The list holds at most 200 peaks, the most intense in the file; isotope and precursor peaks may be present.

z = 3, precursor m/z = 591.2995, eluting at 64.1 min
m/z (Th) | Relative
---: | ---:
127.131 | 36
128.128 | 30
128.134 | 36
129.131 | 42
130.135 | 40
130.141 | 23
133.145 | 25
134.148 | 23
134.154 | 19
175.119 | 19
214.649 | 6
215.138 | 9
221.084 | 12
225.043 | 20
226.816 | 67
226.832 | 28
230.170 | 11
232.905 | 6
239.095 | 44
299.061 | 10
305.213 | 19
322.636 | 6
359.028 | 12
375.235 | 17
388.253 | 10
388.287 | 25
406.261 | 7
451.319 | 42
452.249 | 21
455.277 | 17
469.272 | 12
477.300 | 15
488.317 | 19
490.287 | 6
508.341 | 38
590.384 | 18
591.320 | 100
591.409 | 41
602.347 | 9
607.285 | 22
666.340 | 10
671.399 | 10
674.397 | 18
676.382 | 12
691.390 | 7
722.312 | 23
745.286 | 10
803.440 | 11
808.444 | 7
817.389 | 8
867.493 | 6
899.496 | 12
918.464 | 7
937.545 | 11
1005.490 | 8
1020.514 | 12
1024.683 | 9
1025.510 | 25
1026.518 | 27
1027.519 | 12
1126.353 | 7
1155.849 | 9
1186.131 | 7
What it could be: {"(+304.21)-M(+15.99)VDTSDEWIVTR": "99%"}
Modifications: a TMTpro tag on the N-terminus and oxidation on M1; Formula: C70[13C]7H123N17[15N]2O26S; Monoisotopic mass: 1770.8783 Da; Precursor error: -0.9 ppm; Bond coverage: 9 of 11; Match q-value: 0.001
Fragment matches: 127.131: reporter ion, 128.128: reporter ion, 128.134: reporter ion, 129.131: reporter ion, 130.135: reporter ion, 130.141: reporter ion, 133.145: reporter ion, 134.148: reporter ion, 134.154: reporter ion, 175.119: y1, 305.213: intact tag, 375.235: y3, 452.249: b1, 488.317: y4, 602.347: b3-CH4SO, 666.340: b3, 674.397: y5, 803.440: y6, 918.464: y7, 1005.490: y8

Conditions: Proteins were cut into peptides with trypsin. What were the spectra measured on? Orbitrap Fusion Lumos.